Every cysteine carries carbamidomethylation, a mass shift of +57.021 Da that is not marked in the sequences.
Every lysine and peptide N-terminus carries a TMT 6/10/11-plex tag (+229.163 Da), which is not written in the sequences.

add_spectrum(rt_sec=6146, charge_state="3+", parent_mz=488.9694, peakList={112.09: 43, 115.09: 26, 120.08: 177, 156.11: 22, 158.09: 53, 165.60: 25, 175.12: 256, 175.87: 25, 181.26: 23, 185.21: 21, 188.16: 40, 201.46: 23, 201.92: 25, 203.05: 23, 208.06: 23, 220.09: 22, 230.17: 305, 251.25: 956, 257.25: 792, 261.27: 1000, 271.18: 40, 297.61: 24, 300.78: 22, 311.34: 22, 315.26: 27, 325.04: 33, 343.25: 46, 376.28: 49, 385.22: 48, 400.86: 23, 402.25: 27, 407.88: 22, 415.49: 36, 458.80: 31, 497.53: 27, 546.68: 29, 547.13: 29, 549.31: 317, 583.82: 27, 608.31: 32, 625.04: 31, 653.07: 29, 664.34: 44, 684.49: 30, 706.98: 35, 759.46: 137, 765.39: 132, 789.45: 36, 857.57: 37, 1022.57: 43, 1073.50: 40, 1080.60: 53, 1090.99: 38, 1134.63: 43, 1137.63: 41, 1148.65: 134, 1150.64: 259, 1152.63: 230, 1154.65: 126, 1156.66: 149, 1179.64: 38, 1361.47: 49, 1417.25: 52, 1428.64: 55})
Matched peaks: 175.12 [y1 +R]; 402.25 [y3 +NL]; 549.31 [y4 +F]; 664.34 [y5 +D]; 765.39 [y6 +T]; 343.25 [b1 +L]; 458.80 [b4++ +KTD]; 158.09 [y1-NH3]; 271.18 [y2-NH3]; 385.22 [y3-NH3]; 315.26 [a1]; 112.09 [imm. R-NH3]; 120.08 [imm. F]; 230.17 [cleaved tag]
Candidate: LKTDFNLR
Confidence in the match: very strong, 99%
Elemental formula: C61[13C]8H115N15[15N]2O17 | Precursor mass error: -0.2 ppm | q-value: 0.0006 | Taxon: Mytilus galloprovincialis | Neutral mass: 1463.886 Da

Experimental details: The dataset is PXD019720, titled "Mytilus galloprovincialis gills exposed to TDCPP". Species of origin: Mytilus galloprovincialis. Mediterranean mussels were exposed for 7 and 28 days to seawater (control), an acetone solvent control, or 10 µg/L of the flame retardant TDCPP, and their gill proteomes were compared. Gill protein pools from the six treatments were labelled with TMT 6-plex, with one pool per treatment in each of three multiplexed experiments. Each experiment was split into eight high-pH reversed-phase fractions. Sample conditions: run type: fraction series; material: gills; mixed conditions: control, solvent control (acetone) and TDCPP 10 µg/L at 7 and 28 days; extract: high pH reversed-phase peptide fraction; fraction: fraction 7. Proteins were proteolysed with trypsin. The instrument in this experiment was LTQ Orbitrap Elite.